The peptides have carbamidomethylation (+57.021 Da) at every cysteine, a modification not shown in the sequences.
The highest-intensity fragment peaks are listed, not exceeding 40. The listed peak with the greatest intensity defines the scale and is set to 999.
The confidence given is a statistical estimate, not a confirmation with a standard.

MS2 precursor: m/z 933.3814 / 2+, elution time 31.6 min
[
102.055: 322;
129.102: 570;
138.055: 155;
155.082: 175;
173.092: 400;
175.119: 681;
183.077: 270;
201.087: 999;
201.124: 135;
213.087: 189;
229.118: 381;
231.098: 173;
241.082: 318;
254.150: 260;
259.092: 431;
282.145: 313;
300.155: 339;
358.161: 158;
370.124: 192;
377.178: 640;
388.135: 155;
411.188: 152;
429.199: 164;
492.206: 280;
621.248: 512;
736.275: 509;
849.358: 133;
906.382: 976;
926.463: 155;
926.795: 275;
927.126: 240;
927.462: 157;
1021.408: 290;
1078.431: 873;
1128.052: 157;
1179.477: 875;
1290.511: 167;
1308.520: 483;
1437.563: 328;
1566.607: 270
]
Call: EAVEEETGDGLDEDSDR (confidence 0.99)
PTMs: none
Formula: C72H112N20O38
Calculated mass: 1864.7446 Da
Share of listed intensity explained: 85%
Cleavages seen: 14 of 16
Protein's organism: Homo sapiens
Measured neutral mass: 1864.748 Da
Order taken from the database: E1-A2, S15-D16
Marked peaks: 175.119 y1, 377.178 y3, 492.206 y4, 621.248 y5, 736.275 y6, 849.358 y7, 906.382 y8, 1021.408 y9, 1078.431 y10, 1179.477 y11, 1308.520 y12, 1437.563 y13, 1566.607 y14, 201.087 b2, 300.155 b3, 429.199 b4, 1290.511 y12-H2O, 183.077 b2-H2O, 282.145 b3-H2O, 411.188 b4-H2O, 102.055 a1, 173.092 a2, 201.124 int VE-CO, 213.087 int ET-H2O, 229.118 int VE, 231.098 int ET, 241.082 int EE-H2O, 259.092 int EE, 358.161 int VEE, 370.124 int EEE-H2O, 388.135 int EEE

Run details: The biological material was derived from Homo sapiens. Recorded for this sample: material: plasma; extract: strong anion exchange eluate, 0.8 M NaCl, chondroitinase ABC; method: Q Exactive, HCD. The data were collected using HCD fragmentation.